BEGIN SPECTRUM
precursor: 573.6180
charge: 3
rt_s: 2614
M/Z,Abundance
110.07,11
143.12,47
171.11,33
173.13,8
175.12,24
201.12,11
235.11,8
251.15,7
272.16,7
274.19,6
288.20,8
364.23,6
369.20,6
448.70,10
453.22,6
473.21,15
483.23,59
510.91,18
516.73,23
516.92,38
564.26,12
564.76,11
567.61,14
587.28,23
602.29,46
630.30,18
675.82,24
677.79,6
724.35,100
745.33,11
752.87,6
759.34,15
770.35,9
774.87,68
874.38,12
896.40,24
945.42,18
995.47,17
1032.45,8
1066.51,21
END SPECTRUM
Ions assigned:
* 110.07 = immonium H
* 143.12 = a2
* 171.11 = b2
* 173.13 = int(VT-CO)
* 175.12 = y1
* 201.12 = int(VT)
* 272.16 = b3
* 448.70 = y6++
* 453.22 = int(PFHA)
* 483.23 = y11+++
* 516.92 = y12+++
* 567.61 = prec-H2O+++
* 602.29 = y9++
* 630.30 = y4
* 675.82 = y10++
* 724.35 = y11++
* 759.34 = y5
* 774.87 = y12++
* 896.40 = y6
* 995.47 = y7
* 1066.51 = y8
Sequence: AVTPFHAVHEC[Nethylmaleimide]VQR [99%]
Modified residues: N-ethylmaleimide on C11
Monoisotopic mass: 1717.8359 Da
Mass error: -2.1 ppm
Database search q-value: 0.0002

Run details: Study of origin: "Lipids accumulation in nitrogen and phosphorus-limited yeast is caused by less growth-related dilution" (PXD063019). Species in the dataset: Yarrowia lipolytica and Rhodotorula toruloides. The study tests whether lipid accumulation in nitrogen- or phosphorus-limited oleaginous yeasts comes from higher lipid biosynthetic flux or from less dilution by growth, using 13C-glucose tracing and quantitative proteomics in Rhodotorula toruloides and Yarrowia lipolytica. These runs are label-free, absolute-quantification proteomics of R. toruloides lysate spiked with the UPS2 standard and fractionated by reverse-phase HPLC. Recorded for this sample: strain: IFO0880; material: cells; method: label-free data-dependent acquisition, Orbitrap Fusion Lumos. Protein cleavage by trypsin. Tandem mass spectra were obtained by HCD.